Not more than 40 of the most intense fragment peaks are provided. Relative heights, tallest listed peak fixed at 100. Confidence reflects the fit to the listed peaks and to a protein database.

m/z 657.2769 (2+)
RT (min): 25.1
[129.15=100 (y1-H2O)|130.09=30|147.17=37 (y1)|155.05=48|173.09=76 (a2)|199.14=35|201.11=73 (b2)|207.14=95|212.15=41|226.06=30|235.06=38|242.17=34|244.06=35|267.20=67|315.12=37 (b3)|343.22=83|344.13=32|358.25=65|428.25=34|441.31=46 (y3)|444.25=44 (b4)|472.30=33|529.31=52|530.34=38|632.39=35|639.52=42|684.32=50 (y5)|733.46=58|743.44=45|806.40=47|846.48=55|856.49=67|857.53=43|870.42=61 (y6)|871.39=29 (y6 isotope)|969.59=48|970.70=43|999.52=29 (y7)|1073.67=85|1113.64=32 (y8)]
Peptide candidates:
* AENEWNEM(ox)FK (99%)
Formula: C57H80N14O20S
Mass error: -0.1 ppm
Intensity explained: 31%
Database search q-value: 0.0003

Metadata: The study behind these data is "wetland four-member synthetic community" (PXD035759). Sample details: organism: Ruminiclostridium cellulolyticum + Desulfovibrio vulgaris + Methanospirillum hungatei + Methanosaeta concilii; strain: H10 + Hildenborough + JF-1 + GP6; material: cells (quad-culture cell pellet); medium: modified VM medium with 10 g/L cellulose. Proteolytic enzyme: trypsin. Instrument: LTQ Orbitrap Elite; fragmentation: HCD. The fragment scans are low resolution (about ±0.5 m/z).